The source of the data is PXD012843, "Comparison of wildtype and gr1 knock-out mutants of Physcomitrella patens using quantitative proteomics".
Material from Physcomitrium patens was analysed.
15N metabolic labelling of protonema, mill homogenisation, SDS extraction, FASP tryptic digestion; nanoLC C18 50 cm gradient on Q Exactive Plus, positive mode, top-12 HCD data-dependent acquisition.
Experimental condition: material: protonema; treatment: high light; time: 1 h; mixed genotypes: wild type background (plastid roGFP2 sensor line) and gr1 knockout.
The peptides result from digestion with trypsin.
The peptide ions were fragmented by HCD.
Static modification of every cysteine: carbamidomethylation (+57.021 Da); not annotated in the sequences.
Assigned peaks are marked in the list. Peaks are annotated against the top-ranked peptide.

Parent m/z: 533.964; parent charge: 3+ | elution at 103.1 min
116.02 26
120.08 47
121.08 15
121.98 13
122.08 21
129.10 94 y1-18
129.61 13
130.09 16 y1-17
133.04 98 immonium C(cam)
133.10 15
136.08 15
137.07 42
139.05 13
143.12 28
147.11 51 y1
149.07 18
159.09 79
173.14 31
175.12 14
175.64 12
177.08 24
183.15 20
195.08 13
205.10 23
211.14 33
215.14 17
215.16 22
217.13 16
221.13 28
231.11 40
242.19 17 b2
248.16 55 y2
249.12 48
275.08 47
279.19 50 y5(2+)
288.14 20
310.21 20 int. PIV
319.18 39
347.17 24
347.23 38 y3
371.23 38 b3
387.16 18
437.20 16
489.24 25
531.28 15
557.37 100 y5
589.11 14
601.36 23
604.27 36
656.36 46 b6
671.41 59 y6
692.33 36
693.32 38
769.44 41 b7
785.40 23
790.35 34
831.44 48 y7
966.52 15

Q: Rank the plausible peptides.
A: LKEVEGICNPIVTK 0.99

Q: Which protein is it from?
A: Uncharacterized protein (LOC112288048, A9T7Y9), residues 622 to 635.

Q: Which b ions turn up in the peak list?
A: b2, b3, b6 and b7.

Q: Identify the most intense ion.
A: m/z 557.37 is y5: the last 5 residues (PIVTK), charge 1+.